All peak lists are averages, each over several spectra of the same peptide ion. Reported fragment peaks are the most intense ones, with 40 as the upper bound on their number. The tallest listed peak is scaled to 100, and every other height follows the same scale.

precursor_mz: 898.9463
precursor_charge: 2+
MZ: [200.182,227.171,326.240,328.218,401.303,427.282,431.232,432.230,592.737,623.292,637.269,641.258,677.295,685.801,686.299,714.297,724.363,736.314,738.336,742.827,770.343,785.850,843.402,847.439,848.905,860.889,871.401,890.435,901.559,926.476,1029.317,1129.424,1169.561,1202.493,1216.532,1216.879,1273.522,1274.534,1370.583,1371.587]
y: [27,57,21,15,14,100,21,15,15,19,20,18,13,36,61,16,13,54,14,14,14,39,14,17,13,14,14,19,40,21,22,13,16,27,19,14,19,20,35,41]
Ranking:
  IIVTPAESDNYYHFK (99%)
Elemental formula: C84H121N19O25 | Theoretical neutral mass: 1795.8781 Da | Explained intensity: 58% | Cleavages seen: 7 of 14 | Protein match: Nitrate reductase [NADH] 1 (NNR1, P17571) | Residues: 23-37 | Protein's organism: Zea mays | Order taken from the database: E7-D9, N10-Y12, H13-K15
Interpreted peaks: 431.232 y3, 871.401 y6, 1202.493 y9, 1273.522 y10, 637.269 y10++, 1370.583 y11, 685.801 y11++, 736.314 y12++, 785.850 y13++, 227.171 b2, 326.240 b3, 427.282 b4, 926.476 b9, 592.737 y9-H2O++, 677.295 y11-NH3++, 890.435 prec-NH3++, 1274.534 y10 isotope, 1371.587 y11 isotope

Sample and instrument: The sample was taken from Zea mays. Precursor fragmentation: CID.